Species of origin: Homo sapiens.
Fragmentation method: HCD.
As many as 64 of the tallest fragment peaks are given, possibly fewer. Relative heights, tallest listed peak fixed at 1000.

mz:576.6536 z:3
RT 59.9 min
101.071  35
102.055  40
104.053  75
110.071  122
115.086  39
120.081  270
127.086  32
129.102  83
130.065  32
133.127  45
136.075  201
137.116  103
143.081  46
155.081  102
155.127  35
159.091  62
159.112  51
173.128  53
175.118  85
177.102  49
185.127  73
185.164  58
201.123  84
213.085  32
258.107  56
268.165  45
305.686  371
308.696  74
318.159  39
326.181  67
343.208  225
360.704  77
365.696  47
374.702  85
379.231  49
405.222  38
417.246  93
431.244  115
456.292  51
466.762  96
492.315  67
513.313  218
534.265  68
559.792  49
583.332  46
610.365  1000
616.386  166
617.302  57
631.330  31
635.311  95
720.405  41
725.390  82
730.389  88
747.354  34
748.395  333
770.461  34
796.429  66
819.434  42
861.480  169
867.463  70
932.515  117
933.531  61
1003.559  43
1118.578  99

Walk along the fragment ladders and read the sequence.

At charge 3+, a precursor m/z of 576.6536 gives a neutral mass of 1726.939 Da.

The y series goes from the C-terminus, and its starting value is water plus a proton (19.018):
y1 175.118: +156.100 = R
y3 343.208: +168.090 = possibly A + P (order not shown)
y4 456.292: +113.084 = L/I
y5 513.313: +57.021 = G
y6 610.365: +97.052 = P
y7 725.390: +115.025 = D
y8 796.429: +71.039 = A
y9 867.463: +71.034 = A
Delta (MH+ - last y): 860.48 = a gap that this step does not resolve

The b ladder begins at 1.007 (a proton) and is read from the N-terminus:
b2 155.081: +154.074 = possibly G + P (order not shown)
b3 268.165: +113.084 = L/I
b4 405.222: +137.057 = H
b5 534.265: +129.043 = E
b6 635.311: +101.046 = T
b7 748.395: +113.084 = L/I
b8 861.480: +113.085 = L/I
b9 932.515: +71.035 = A
b10 1003.559: +71.044 = A
b11 1118.578: +115.019 = D

Partial sequence: <gap 154.074>LHETLLAADPGL<gap 168.090>R. Each L may be isoleucine.

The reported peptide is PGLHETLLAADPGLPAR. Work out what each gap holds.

154.074 Da is PG, whose residues add up to 154.074.
168.090 Da is PA, whose residues add up to 168.090.
The whole peptide comes to 1726.937 Da, against 1726.939 measured.

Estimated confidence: 0.99
Peak labels: 610.365 = y6; 305.686 = y6^2; 748.395 = b7; 343.208 = y3; 513.313 = y5; 861.480 = b8; 110.071 = immonium H; 932.515 = b9; 431.244 = b8^2; 155.081 = b2; 1118.578 = b11; 466.762 = b9^2; 635.311 = b6; 730.389 = b7-H2O; 175.118 = y1; 374.702 = b7^2; 725.390 = y7; 185.127 = int(LA); 867.463 = y9; 534.265 = b5; 326.181 = y3-NH3; 796.429 = y8; 617.302 = b6-H2O; 258.107 = int(AAD); 456.292 = y4; 559.792 = b11^2; 365.696 = b7-H2O^2; 143.081 = int(AA); 268.165 = b3; 1003.559 = b10; 720.405 = a7; 102.055 = immonium E; 115.086 = int(AA-CO); 318.159 = b6^2; 405.222 = b4; 213.085 = int(DP); 127.086 = a2